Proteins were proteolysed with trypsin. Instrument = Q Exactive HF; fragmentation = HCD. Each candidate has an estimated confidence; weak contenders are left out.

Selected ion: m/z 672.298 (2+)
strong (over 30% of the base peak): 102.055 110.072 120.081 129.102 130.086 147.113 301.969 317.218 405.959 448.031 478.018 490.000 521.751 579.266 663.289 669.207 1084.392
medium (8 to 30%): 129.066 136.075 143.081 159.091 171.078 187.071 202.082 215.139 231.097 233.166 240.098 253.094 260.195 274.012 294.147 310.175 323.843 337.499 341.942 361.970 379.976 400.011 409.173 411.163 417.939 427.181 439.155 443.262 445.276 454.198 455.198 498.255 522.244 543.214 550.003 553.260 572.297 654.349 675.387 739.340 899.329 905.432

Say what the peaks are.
[(110.072, "imm. H"), (129.102, "y1-H2O"), (130.086, "y1-NH3"), (147.113, "y1"), (187.071, "b2"), (260.195, "y2"), (317.218, "y3"), (411.163, "a4"), (439.155, "b4"), (445.276, "y4"), (521.751, "y9 2+"), (579.266, "y10 2+"), (663.289, "parent-H2O 2+"), (669.207, "b6"), (675.387, "y6"), (899.329, "b8"), (905.432, "y8"), (1084.392, "b10")]

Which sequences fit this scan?
ADDHDDVMQGIK (99%)

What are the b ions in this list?
b2, b4, b6, b8 and b10.